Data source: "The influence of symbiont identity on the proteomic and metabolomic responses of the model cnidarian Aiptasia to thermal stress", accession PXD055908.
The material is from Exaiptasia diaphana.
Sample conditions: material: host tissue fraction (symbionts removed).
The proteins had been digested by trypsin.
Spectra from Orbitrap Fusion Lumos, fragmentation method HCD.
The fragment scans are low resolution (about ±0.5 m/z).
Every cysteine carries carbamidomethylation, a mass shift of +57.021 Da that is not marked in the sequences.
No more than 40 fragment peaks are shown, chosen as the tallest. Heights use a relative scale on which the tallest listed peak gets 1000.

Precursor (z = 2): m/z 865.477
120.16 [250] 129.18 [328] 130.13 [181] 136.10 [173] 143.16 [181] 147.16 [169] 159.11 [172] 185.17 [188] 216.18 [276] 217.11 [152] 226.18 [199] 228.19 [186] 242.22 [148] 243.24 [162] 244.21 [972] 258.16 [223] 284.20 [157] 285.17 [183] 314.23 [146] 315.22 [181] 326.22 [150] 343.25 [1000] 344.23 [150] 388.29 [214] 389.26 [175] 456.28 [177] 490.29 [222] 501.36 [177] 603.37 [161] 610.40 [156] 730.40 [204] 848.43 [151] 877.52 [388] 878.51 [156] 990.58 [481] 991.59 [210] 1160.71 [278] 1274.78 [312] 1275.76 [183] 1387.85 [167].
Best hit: NEVINGIIFNDIIQK
Probability: 99%
Alternatives: nothing close
Mods: none | Elemental formula: C78H128N20O24 | Theoretical neutral mass: 1728.9410 Da | Explained intensity: 70% | Cleavages seen: 10 of 14 | Taxon: Exaiptasia diaphana | Precursor neutral mass: 1728.939 Da | Order not fixed by the main ion series: N1-E2, G6-I7, N10-D11, I13-Q14
Peak assignments:
mz,ion
120.16,Imm-F
129.18,y1-H2O
147.16,y1
216.18,a2
226.18,b2-H2O
244.21,b2
258.16,y2-NH3
315.22,a3
326.22,b3-NH3
343.25,b3
388.29,y3
456.28,b4
501.36,y4
610.40,b6-NH3
730.40,y6
877.52,y7
878.51,y7 13C
990.58,y8
991.59,y8 13C
1160.71,y10
1274.78,y11
1275.76,y11 13C
1387.85,y12